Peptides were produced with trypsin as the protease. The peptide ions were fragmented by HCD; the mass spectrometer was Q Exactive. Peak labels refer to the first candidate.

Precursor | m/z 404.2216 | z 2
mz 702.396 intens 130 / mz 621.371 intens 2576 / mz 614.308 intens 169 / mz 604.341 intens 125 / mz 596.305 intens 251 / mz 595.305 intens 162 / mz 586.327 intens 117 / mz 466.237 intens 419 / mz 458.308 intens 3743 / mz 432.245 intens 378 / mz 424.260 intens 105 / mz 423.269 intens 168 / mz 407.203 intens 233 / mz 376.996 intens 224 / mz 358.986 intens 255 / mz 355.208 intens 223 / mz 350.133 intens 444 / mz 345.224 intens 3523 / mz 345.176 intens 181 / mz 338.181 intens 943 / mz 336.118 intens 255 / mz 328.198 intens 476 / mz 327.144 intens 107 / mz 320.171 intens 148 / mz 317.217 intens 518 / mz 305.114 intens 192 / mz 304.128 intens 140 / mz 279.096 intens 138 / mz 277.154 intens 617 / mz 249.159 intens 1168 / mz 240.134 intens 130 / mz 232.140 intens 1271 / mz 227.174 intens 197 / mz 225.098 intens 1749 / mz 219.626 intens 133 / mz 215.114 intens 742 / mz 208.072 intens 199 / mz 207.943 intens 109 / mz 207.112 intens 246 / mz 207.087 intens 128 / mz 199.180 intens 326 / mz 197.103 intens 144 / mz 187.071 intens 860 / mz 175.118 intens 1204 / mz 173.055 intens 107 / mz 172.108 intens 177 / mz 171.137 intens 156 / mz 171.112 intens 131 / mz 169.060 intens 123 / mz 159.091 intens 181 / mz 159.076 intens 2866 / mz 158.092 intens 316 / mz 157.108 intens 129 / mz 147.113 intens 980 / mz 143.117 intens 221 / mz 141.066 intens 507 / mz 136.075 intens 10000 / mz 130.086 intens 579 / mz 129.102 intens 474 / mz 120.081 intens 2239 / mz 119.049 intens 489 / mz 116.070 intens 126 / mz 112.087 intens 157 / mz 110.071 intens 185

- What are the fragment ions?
  y1 = 175.12; y2 = 232.14; y3 = 345.22; y4 = 458.31; y5 = 621.37; b2 = 187.07; b3 = 350.13; y1-H2O = 157.11; y1-NH3 = 158.09; y2-NH3 = 215.11; y3-NH3 = 328.20; y5-NH3 = 604.34; b2-H2O = 169.06; a2 = 159.08; int IG-CO = 143.12; int IG = 171.11; int LI-CO = 199.18; int LI = 227.17; int YL-CO = 249.16; int YL = 277.15; immonium R-NH3 = 112.09; immonium Y = 136.08

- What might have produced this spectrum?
  DAYLIGR
Chance of being right: 99%
Other contenders: none